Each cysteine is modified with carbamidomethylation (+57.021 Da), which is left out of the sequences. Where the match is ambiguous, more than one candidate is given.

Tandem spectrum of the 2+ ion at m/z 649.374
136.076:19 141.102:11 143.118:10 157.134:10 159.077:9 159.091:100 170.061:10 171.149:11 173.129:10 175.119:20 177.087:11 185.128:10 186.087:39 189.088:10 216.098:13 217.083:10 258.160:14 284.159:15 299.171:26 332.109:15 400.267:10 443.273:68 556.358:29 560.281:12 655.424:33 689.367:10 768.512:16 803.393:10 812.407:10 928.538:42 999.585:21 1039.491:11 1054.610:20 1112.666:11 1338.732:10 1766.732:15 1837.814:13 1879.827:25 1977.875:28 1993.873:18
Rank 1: GQLACLVIPK(carb)R
Conf.: 90%
Modifications: carbamylation on K10
Elemental formula: C56H100N18O15S
Matched intensity: 39%
Measured neutral mass: 1296.733 Da
Order not fixed by the main ion series: G1-Q2, P9-K10
Identified fragments: 175.12 -> y1, 186.09 -> b2, 299.17 -> b3, 443.27 -> y3, 556.36 -> y4, 655.42 -> y5, 768.51 -> y6, 928.54 -> y7, 999.59 -> y8, 1112.67 -> y9

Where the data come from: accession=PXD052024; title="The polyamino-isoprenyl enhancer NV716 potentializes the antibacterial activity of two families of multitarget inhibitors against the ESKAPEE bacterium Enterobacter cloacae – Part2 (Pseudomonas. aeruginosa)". Species: Pseudomonas aeruginosa BWHPSA046. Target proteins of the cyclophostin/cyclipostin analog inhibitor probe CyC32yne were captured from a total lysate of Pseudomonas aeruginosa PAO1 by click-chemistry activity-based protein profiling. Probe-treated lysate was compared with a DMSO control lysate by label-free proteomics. Experimental condition: strain: PAO1; material: total cell lysate; extract: streptavidin enrichment of desthiobiotin-clicked proteins. The protease here was trypsin. Analysis was carried out on Q Exactive Plus. Peaks come from MaxQuant's processed lists, in which most multiply charged fragments are given as 1+.